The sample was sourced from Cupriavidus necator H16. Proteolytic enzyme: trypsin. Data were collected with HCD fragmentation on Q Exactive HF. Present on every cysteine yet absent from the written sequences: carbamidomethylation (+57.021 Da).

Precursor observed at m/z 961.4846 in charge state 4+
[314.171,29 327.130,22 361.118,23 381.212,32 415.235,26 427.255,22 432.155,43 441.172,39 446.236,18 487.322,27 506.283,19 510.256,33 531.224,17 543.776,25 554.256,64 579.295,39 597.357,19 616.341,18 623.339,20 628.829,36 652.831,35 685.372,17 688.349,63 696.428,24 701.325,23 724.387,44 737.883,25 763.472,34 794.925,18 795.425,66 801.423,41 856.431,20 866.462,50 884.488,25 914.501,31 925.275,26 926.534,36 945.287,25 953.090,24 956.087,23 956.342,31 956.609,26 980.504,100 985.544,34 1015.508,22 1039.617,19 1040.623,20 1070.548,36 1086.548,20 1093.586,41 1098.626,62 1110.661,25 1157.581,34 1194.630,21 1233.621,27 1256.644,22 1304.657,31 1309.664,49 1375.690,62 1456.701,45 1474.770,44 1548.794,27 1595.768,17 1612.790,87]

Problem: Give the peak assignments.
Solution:
361.118 → int(CAE)
381.212 → y3
415.235 → b4
432.155 → int(CAEA)
510.256 → y4
623.339 → y5
724.387 → y6
795.425 → y7
856.431 → y16(2+)
866.462 → y8
884.488 → b8
980.504 → y9
1070.548 → b10
1093.586 → y10
1194.630 → y11
1233.621 → b11
1304.657 → b12
1309.664 → y12
1375.690 → b13
1456.701 → y13
1474.770 → b14
1548.794 → y15-64
1595.768 → y15-17
1612.790 → y15

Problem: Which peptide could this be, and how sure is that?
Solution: AFPVIEQVADYAAVLLCAEAVGVM(ox)DTLNAATLEYAK
Reliability: 99%
Competing matches: none close